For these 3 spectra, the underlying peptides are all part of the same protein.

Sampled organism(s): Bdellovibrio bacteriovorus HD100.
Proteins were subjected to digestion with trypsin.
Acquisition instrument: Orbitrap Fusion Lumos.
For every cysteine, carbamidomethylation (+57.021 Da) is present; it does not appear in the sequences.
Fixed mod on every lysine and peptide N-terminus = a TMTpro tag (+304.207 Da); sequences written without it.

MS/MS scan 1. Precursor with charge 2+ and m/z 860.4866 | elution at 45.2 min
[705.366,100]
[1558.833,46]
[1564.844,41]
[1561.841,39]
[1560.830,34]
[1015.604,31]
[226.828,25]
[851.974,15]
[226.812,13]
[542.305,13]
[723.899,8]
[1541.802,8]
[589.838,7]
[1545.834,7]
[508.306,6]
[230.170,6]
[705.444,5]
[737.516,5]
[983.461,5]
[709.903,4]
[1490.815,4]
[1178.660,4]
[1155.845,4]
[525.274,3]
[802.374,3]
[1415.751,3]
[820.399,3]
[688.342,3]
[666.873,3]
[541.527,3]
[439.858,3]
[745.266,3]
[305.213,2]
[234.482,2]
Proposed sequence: KYDYPGNVR
ID confidence: almost certain
Annotation: 305.213 [cleaved tag] | 525.274 [y5-NH3] | 542.305 [y5] | 589.838 [b4++] | 666.873 [b6++] | 688.342 [y6-NH3] | 705.366 [y6] | 723.899 [b7++] | 737.516 [b1] | 802.374 [y7-H2O] | 820.399 [y7] | 851.974 [precursor-NH3++] | 983.461 [y8] | 1015.604 [b3] | 1178.660 [b4] | 1545.834 [b8]

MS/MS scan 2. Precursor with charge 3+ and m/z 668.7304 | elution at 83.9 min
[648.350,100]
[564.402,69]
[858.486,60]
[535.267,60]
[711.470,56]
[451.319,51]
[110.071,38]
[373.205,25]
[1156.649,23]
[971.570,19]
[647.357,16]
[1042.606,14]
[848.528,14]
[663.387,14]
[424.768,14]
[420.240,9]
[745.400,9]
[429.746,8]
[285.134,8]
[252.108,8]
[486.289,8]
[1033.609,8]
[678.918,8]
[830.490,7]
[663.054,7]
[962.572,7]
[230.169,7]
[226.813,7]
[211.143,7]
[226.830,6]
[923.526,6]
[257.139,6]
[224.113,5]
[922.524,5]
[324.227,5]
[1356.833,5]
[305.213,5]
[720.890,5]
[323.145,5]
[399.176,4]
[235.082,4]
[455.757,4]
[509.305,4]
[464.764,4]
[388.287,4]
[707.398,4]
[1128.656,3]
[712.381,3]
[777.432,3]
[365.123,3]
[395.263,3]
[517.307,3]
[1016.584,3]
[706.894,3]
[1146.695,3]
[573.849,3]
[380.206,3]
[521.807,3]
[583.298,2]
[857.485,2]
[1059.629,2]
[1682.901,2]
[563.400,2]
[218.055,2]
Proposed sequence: DDIPLLANHFLK
ID confidence: almost certain
Annotation: 110.071 [imm. H] | 211.143 [internal IP] | 224.113 [internal NH-CO] | 252.108 [internal NH] | 257.139 [internal HF-CO] | 285.134 [internal HF] | 305.213 [cleaved tag] | 323.145 [internal ANH] | 324.227 [internal IPL] | 395.263 [internal PLLA] | 399.176 [internal NHF] | 420.240 [b1] | 424.768 [y4++] | 451.319 [y1] | 509.305 [internal PLLAN] | 517.307 [y6++] | 535.267 [b2] | 564.402 [y2] | 573.849 [y7++] | 647.357 [b9++] | 648.350 [b3] | 663.054 [precursor-NH3+++] | 663.387 [precursor-NH3+++ isotope] | 678.918 [y9++] | 711.470 [y3] | 712.381 [b10-NH3++] | 720.890 [b10++] | 745.400 [b4] | 777.432 [b11++] | 830.490 [a5] | 848.528 [y4] | 858.486 [b5] | 962.572 [y5] | 971.570 [b6] | 1016.584 [y6-NH3] | 1033.609 [y6] | 1042.606 [b7] | 1128.656 [a8] | 1146.695 [y7] | 1156.649 [b8] | 1356.833 [y9]

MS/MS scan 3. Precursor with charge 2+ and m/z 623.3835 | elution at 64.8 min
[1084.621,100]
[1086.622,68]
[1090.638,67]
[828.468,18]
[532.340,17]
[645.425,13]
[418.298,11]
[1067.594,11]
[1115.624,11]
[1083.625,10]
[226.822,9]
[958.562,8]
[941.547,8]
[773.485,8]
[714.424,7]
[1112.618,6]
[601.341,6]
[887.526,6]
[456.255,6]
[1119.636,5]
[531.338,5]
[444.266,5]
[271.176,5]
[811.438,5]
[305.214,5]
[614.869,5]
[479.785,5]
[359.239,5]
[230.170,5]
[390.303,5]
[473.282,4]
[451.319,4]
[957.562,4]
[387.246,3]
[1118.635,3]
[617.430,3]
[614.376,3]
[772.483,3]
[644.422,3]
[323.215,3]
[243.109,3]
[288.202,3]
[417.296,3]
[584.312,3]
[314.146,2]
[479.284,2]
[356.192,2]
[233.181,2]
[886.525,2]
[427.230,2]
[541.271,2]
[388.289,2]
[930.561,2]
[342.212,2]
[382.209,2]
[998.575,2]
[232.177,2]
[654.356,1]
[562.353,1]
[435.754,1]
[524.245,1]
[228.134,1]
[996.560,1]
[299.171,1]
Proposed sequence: LNIQNALR
ID confidence: almost certain
Annotation: 271.176 [y2-NH3] | 288.202 [y2] | 299.171 [internal NAL] | 305.214 [cleaved tag] | 314.146 [internal QNA] | 342.212 [y3-NH3] | 356.192 [internal NIQ] | 359.239 [y3] | 390.303 [a1] | 418.298 [b1] | 427.230 [internal IQNA] | 456.255 [y4-NH3] | 473.282 [y4] | 532.340 [b2] | 584.312 [y5-NH3] | 601.341 [y5] | 614.376 [precursor-H2O++] | 614.869 [precursor-NH3++] | 617.430 [a3] | 645.425 [b3] | 714.424 [y6] | 773.485 [b4] | 811.438 [y7-NH3] | 828.468 [y7] | 887.526 [b5] | 958.562 [b6]

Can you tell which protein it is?
Regulator protein pilR (pilR, Q6MMW0).

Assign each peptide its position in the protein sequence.
LNIQNALR (112-119), DDIPLLANHFLK (319-330), KYDYPGNVR (353-361).

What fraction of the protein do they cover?
Covered: 29 of 468 residues = 6%.